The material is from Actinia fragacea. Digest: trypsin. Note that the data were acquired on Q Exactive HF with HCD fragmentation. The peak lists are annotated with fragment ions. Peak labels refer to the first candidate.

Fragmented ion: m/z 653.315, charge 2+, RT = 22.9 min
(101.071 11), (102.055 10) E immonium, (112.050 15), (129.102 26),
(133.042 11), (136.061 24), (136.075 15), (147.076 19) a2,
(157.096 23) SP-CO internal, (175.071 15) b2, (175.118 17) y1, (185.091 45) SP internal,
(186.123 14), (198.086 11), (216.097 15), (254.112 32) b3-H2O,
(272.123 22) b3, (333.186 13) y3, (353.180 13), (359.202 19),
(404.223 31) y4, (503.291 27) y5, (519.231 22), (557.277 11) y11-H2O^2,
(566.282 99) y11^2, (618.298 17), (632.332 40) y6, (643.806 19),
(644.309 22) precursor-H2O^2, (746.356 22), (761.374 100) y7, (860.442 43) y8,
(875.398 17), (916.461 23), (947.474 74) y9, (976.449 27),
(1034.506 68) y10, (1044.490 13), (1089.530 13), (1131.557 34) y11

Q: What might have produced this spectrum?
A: SSPSSVEEVAASR
Assignment confidence: high

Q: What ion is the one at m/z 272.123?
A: The peak at m/z 272.123 comes from b3, that is, the first 3 residues (SSP), charge 1+.

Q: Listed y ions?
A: y1, y3, y4, y5, y6, y7, y8, y9, y10 and y11.

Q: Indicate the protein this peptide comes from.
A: Metalloendopeptidase (LOC116290089, A0A6P8HBG8, Actinia tenebrosa), residues 47 to 59.

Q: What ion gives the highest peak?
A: The identity of the m/z 761.374 peak is y7: the last 7 residues (EEVAASR), charge 1+.